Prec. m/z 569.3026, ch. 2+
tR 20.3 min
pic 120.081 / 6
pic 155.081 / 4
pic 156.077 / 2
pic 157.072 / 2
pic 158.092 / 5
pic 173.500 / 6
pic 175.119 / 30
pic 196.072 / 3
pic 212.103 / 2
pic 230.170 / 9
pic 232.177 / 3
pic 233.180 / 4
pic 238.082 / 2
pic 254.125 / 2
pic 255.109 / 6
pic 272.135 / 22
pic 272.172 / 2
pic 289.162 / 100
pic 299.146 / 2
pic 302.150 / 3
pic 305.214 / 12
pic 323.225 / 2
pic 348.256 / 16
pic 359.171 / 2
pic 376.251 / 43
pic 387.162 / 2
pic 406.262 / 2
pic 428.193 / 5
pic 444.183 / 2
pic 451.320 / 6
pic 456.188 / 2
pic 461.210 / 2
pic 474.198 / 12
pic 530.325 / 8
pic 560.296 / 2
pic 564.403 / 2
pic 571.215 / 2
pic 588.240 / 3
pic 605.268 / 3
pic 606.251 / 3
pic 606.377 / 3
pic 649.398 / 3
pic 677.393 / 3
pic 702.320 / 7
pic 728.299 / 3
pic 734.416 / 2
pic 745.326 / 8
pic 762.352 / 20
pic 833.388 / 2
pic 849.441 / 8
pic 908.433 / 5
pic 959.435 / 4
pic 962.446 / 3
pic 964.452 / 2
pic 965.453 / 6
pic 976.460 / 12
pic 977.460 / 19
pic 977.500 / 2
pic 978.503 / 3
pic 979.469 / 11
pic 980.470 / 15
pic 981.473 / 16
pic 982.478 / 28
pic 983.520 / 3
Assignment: (tmtpro)-APGFGDNR
Estimated probability: 99%
Other possibilities: none close
Modifications: a TMTpro tag on the N-terminus | Calculated monoisotopic mass: 1136.5899 Da | Bonds covered: 6 of 7 | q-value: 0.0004 | Order not fixed by the main ion series: P2-G3
Peak assignments: 120.081 -> imm(F) | 155.081 -> PG internal | 158.092 -> y1-NH3 | 175.119 -> y1 | 272.135 -> y2-NH3 | 289.162 -> y2 | 302.150 -> PGF internal | 305.214 -> whole tag | 348.256 -> a1 | 359.171 -> PGFG internal | 376.251 -> b1 | 387.162 -> y3-NH3 | 444.183 -> y4-NH3 | 461.210 -> y4 | 474.198 -> PGFGD internal | 530.325 -> b3 | 560.296 -> precursor-H2O(2+) | 588.240 -> PGFGDN internal | 649.398 -> a4 | 677.393 -> b4 | 734.416 -> b5 | 745.326 -> y7-NH3 | 762.352 -> y7 | 849.441 -> b6

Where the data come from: The origin of the sample is Rattus norvegicus. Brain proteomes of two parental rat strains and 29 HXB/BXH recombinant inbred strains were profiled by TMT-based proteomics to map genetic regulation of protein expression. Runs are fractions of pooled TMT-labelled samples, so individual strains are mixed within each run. Sample conditions: material: whole brain. The protein sample was treated with trypsin for digestion. Tandem mass spectra were obtained on Orbitrap Fusion by means of HCD fragmentation.